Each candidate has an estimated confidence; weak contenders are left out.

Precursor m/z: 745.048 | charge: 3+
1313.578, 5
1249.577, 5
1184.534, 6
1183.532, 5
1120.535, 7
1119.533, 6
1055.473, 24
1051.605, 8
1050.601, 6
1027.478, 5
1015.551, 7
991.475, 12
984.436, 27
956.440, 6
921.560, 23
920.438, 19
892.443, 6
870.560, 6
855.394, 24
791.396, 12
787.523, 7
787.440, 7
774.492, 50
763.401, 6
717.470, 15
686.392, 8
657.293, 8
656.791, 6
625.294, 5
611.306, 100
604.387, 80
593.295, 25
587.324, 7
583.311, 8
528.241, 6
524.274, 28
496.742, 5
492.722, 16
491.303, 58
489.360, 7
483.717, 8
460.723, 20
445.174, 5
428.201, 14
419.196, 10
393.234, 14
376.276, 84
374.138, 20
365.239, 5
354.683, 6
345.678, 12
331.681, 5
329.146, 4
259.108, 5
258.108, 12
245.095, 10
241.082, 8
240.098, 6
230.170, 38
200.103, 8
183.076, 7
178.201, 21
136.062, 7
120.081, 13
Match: (tmt)-YMSPM(ox)EAQEFGILDK(tmt), 0.99
Formula: C94[13C]8H159N19[15N]2O30S2; Calculated mass: 2232.1212 Da; Explained intensity: 77%; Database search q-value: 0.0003; Order taken from the database: P4-M5
Peaks accounted for:
mz,ion
120.081,imm F
200.103,int(AQ)
230.170,whole tag
240.098,int(QE-H2O)
245.095,int(PM(ox))
258.108,int(QE)
329.146,int(EAQ)
365.239,a1
374.138,int(PM(ox)E)
376.276,y1
393.234,b1
445.174,int(PM(ox)EA)
491.303,y2
524.274,b2
583.311,a3
593.295,b3-H2O
604.387,y3
611.306,b3
717.470,y4
774.492,y5
791.396,b5-CH4SO
855.394,b5
920.438,b6-CH4SO
921.560,y6
956.440,a6
984.436,b6
991.475,b7-CH4SO
1027.478,a7
1050.601,y7
1051.605,y7 iso1
1055.473,b7
1119.533,b8-CH4SO
1120.535,b8-CH4SO iso1
1183.532,b8
1184.534,b8 iso1

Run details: The sample originates from Mus musculus. Sample details: run type: fraction series; material: liver; genotype: Hlcs floxed; time: 24 h fasted; tmt mix: eGFP-injected control and iCre-injected Hlcs liver knockout; fraction: 3. The digesting enzyme was trypsin. Fragmentation by HCD; spectra measured on Orbitrap Fusion Lumos.